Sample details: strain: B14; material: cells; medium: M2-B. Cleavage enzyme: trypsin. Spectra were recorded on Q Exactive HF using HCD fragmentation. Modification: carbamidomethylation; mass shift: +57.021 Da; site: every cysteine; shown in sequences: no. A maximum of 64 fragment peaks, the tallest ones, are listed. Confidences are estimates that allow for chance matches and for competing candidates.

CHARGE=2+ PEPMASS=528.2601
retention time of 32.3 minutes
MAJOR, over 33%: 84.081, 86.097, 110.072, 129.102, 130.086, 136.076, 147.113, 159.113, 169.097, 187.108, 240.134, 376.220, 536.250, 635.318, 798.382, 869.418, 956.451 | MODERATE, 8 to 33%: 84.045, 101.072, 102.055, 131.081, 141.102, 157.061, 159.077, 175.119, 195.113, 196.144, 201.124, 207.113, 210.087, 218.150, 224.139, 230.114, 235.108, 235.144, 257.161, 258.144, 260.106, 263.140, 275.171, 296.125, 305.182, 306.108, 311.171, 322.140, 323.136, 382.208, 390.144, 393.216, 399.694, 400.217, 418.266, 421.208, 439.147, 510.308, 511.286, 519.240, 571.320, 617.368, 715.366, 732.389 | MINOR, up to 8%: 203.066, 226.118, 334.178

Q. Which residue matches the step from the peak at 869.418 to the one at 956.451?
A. The interval measures 87.033 and matches serine (S), residue mass 87.032.

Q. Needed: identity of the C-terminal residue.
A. K, lysine.

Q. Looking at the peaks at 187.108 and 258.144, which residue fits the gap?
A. With a residue mass of 71.037, alanine (A) matches the gap of 71.036.

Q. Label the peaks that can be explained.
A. y1 at 147.113, y2 at 275.171, y3 at 376.220, y4 at 536.250, y5 at 635.318, y6 at 798.382, y6^2 at 399.694, y7 at 869.418, y8 at 956.451, b2 at 187.108, b3 at 258.144, b4 at 421.208, y1-H2O at 129.102, y1-NH3 at 130.086, y2-H2O at 257.161, b2-H2O at 169.097, b3-H2O at 240.134, a2 at 159.113, a4 at 393.216, int SA-CO at 131.081, int SA at 159.077, int AY-CO at 207.113, int TQ at 230.114, int AY at 235.108, int YV-CO at 235.144, int VC at 260.106, int YV at 263.140, int SAY at 322.140, int AYV at 334.178, int CTQ at 390.144, imm Q-NH3 at 84.045, imm K-NH3 at 84.081, imm Q at 101.072, imm Y at 136.076

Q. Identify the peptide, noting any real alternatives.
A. VSAYVCTQK - almost certain

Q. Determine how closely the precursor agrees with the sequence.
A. By calculation the m/z is 528.2631, which means an error of -5.8 ppm.

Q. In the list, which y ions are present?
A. y1, y2, y3, y4, y5, y6, y7 and y8.

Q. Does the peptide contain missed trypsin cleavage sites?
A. No site was missed.

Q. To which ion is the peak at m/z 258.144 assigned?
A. The ion b3 gives the peak at m/z 258.144; it corresponds to the first 3 residues (VSA), charge 1+.